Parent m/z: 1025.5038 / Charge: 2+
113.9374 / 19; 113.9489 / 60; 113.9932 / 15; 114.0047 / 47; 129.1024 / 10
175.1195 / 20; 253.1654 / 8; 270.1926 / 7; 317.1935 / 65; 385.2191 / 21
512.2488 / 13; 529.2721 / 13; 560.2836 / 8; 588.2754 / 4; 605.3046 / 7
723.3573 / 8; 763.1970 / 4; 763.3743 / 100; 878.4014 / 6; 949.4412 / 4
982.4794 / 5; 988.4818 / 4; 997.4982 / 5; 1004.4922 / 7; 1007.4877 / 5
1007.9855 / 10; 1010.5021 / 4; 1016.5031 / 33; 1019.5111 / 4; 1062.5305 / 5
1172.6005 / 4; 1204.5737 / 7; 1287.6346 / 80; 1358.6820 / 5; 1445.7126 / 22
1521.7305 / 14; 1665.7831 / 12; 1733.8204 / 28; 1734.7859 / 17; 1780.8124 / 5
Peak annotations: [(175.1195, "y1+"), (253.1654, "b2-NH3+"), (270.1926, "b2+"), (317.1935, "y3+"), (385.2191, "b3+"), (512.2488, "y5-NH3+"), (529.2721, "y5+"), (588.2754, "b5-NH3+"), (605.3046, "b5+"), (723.3573, "y15++"), (763.3743, "y7+"), (878.4014, "y8+"), (949.4412, "y9+"), (988.4818, "b10+"), (1016.5031, "p-H2O++"), (1062.5305, "y10+"), (1172.6005, "b12+"), (1287.6346, "b13+"), (1358.6820, "b14+"), (1445.7126, "y15+"), (1521.7305, "b15+"), (1665.7831, "y17+"), (1733.8204, "b17+"), (1780.8124, "y18+")]
Interpretation: LRDGYPGSAALADAYPDAAR
Confidence in the match: secure, 99%
Lower-ranked matches: n/a
Modifications: none; Molecular formula: C89H136N26O30; Monoisotopic mass: 2048.9916 Da; Mass error: +0.7 ppm; Matched intensity: 68%; From protein: Uncharacterized protein (Amuc_1473, B2UL22); Precursor neutral mass: 2048.993 Da

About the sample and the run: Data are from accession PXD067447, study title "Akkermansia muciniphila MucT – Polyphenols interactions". Sample from Akkermansia muciniphila ATCC BAA-835. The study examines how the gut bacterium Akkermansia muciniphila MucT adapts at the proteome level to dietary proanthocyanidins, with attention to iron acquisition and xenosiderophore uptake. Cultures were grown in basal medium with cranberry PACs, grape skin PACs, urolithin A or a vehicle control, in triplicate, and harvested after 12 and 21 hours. The sample: strain: MucT (ATCC BAA-835); material: cells; medium: basal medium; treatment: vehicle control; time: 21 h. Enzyme: trypsin. Mass spectrometer: Orbitrap Exploris 480. Fragmentation method: HCD.